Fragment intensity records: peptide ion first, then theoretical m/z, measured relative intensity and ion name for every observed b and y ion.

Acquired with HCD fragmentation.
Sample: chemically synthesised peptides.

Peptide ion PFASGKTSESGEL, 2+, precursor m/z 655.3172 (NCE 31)
132.102 [19](y(1)) 245.128 [100](b(2)) 316.166 [38](b(3)) 403.198 [13](b(4))
525.249 [5](b(11) 2+) 588.314 [9](b(6)) 589.770 [45](b(12) 2+) 722.320 [4](y(7))
850.415 [7](y(8)) 905.436 [16](b(9)) 907.437 [18](y(9)) 992.468 [11](b(10))
994.469 [40](y(10)) 1049.490 [14](b(11)) 1065.506 [87](y(11)) 1178.532 [18](b(12))
1212.574 [37](y(12))

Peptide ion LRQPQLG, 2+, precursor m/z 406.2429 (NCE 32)
189.123 [23](y(2)) 248.156 [14](b(4) 2+) 270.192 [23](b(2)) 312.185 [13](b(5) 2+)
317.182 [1](y(3)) 368.727 [1](b(6) 2+) 398.251 [85](b(3)) 414.235 [2](y(4))
495.304 [8](b(4)) 623.362 [100](b(5)) 698.394 [4](y(6))

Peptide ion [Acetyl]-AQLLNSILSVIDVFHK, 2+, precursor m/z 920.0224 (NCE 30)
242.114 [69](b(2)) 284.172 [11](y(2)) 355.198 [100](b(3)) 431.240 [16](y(3))
468.282 [32](b(4)) 530.309 [12](y(4)) 645.336 [9](y(5)) 669.357 [15](b(6))
758.420 [16](y(6)) 782.441 [7](b(7)) 857.488 [15](y(7)) 944.520 [31](y(8))
1057.604 [50](y(9)) 1170.688 [9](y(10)) 1257.720 [17](y(11)) 1371.763 [36](y(12))
1484.847 [15](y(13))

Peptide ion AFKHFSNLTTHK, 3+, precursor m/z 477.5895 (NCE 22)
147.113 [23](y(1)) 219.113 [21](b(2)) 243.637 [2](y(4) 2+) 284.172 [6](y(2))
300.179 [7](y(5) 2+) 316.171 [8](b(5) 2+) 347.208 [3](b(3)) 357.201 [8](y(6) 2+)
359.687 [26](b(6) 2+) 385.219 [15](y(3)) 400.717 [8](y(7) 2+) 416.709 [15](b(7) 2+)
473.251 [44](b(8) 2+) 474.251 [31](y(8) 2+) 484.267 [13](b(4)) 486.267 [66](y(4))
523.775 [11](b(9) 2+) 542.780 [51](y(9) 2+) 574.298 [3](b(10) 2+) 599.351 [18](y(5))
606.828 [100](y(10) 2+) 631.335 [8](b(5)) 642.828 [41](b(11) 2+) 680.362 [30](y(11) 2+)
713.394 [28](y(6)) 718.367 [5](b(6)) 800.426 [12](y(7)) 832.410 [5](b(7))
947.495 [3](y(8)) 1147.589 [3](b(10))

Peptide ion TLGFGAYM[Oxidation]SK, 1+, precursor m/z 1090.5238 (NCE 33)
147.113 [10](y(1)) 215.139 [21](b(2)) 234.145 [37](y(2)) 272.160 [24](b(3))
381.180 [91](y(3)) 419.229 [7](b(4)) 476.250 [9](b(5)) 544.244 [100](y(4))
547.287 [35](b(6)) 615.281 [40](y(5)) 672.302 [57](y(6)) 710.351 [26](b(7))
819.371 [31](y(7)) 876.392 [93](y(8)) 989.476 [15](y(9))

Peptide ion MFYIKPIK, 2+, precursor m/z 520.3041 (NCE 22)
147.113 [12](y(1)) 279.116 [57](b(2)) 357.250 [15](y(3)) 381.250 [28](y(6) 2+)
442.180 [18](b(3)) 454.784 [32](y(7) 2+) 485.345 [13](y(4)) 555.264 [6](b(4))
598.429 [25](y(5)) 761.492 [100](y(6)) 893.495 [12](b(7)) 908.560 [28](y(7))